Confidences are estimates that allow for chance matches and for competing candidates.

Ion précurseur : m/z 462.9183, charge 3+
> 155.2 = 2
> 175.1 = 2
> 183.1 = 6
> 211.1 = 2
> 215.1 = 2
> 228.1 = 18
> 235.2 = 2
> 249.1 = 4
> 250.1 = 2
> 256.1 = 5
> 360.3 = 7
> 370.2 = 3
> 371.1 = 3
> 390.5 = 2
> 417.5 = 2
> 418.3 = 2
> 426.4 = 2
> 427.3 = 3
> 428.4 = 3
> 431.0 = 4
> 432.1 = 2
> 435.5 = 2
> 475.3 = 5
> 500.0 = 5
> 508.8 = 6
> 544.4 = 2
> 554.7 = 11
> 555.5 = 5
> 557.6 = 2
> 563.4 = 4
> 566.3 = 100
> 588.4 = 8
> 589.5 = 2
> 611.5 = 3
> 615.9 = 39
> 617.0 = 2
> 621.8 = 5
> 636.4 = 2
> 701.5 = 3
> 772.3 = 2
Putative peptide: [Carbamidomethyl]-VVDEWLLDKGR
Posterior probability: 0.85
Next best: none of these, probability 0.15
PTMs: carbamidomethylation on the N-terminus
Chemical formula: C62H99N17O19
Monoisotopic mass: 1385.7303 Da
Matched intensity: 69%
Cleavages seen: 8 of 10
Measured neutral mass: 1385.733 Da
What each peak is:
175.1 → y1 +R
360.3 → y3 +KG
475.3 → y4 +D
588.4 → y5 +L
701.5 → y6 +L
508.8 → y8^2 +EW
566.3 → y9^2 +D
615.9 → y10^2 +V
256.1 → b2 +[Carbamidomethyl]-VV
228.1 → a2
589.5 → y5+i

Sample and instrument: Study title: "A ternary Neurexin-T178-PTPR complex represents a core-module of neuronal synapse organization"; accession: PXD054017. Species listed for the study: Mus musculus and Rattus norvegicus. Recorded for this sample: material: brain membrane fraction; treatment: affinity purification with anti-NRX1-3; method: Orbitrap Elite, CID top10. The proteins had been digested by trypsin. Fragment tolerance: 0.5 m/z.